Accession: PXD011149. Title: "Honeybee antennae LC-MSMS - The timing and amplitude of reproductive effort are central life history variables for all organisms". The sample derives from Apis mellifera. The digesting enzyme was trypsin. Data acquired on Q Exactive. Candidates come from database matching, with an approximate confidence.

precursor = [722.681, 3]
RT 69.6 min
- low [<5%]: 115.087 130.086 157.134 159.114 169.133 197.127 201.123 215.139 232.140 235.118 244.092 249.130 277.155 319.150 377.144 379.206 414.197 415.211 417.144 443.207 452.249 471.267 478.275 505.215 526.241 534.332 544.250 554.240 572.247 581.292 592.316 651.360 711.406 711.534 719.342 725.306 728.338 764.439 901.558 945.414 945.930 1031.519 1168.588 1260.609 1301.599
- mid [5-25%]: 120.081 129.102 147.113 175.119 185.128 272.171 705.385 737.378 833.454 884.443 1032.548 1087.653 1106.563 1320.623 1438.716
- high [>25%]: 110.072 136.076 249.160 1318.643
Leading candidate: LYESAFHPDTGDLQNVFGR (99%)
Elemental formula: C97H140N26O31; Theoretical neutral mass: 2165.0178 Da; Explained intensity: 61%; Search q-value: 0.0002; Protein match: Sidoreflexin (LOC550915, A0A7M7RA87); Location: 71-89; Protein's organism: Apis mellifera; Precursor neutral mass: 2165.021 Da; Order not fixed by the main ion series: L1-Y2, E3-F6, P8-D9, T10-D12, L13-Q14
Assigned peaks:
H immonium: 110.072
F immonium: 120.081
Y immonium: 136.076
y1: 175.119
y2: 232.140
int(HP): 235.118
a2: 249.160
b2: 277.155
y3: 379.206
int(GDLQ): 414.197
y4: 478.275
y5: 592.316
y13-H2O^2: 719.342
y13^2: 728.338
y7: 833.454
y10: 1106.563
y12-NH3: 1301.599
y12: 1318.643